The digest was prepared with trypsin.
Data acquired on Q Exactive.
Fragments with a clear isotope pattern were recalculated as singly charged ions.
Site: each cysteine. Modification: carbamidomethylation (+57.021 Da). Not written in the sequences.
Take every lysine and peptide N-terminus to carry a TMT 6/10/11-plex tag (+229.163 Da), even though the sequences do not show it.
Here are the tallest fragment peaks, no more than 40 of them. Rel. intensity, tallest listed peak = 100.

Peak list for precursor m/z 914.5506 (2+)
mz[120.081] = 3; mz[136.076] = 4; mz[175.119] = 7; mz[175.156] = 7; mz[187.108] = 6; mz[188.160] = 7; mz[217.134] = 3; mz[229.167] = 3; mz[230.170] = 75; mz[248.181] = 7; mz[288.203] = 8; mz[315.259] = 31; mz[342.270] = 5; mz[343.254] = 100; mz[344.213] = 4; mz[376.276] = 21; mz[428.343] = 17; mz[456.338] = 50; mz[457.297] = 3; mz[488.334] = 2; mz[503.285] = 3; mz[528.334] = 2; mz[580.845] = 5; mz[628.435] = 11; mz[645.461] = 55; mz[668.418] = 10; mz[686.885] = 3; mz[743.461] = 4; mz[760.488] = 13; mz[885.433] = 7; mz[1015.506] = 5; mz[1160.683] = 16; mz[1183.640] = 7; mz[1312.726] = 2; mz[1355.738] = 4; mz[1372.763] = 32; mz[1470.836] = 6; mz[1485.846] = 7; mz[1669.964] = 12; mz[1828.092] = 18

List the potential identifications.
LIPDTIADDIRK 0.99

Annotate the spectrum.
cleaved tag (230.170) | a1 (315.259) | b1 (343.254) | y1 (376.276) | a2 (428.343) | b2 (456.338) | y8++ (580.845) | y3-NH3 (628.435) | y3 (645.461) | b4 (668.418) | y10++ (686.885) | y4-NH3 (743.461) | y4 (760.488) | y8 (1160.683) | b9 (1183.640) | y10-NH3 (1355.738) | y10 (1372.763) | y11 (1485.846) | precursor (1828.092)

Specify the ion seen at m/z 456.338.
m/z: 456.338 | Ion: b2 | Description: the first 2 residues (LI), charge 1+